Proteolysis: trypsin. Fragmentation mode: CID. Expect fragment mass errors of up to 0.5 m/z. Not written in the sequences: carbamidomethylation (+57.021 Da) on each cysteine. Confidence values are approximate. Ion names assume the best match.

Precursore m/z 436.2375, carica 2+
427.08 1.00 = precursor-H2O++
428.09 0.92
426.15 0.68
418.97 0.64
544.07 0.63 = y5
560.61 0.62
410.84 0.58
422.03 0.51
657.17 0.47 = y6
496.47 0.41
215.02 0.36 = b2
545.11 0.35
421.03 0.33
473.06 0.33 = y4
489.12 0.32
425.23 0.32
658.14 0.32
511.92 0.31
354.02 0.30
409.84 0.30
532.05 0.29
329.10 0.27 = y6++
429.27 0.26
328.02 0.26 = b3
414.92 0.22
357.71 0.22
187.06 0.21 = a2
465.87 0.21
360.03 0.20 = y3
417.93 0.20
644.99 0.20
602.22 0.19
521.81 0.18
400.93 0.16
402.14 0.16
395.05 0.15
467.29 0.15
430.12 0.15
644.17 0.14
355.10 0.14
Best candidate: VDIALFGH - uncertain; else VDIAIFGH - uncertain
I/L variants: identical fragment masses.
Measured neutral mass: 870.460 Da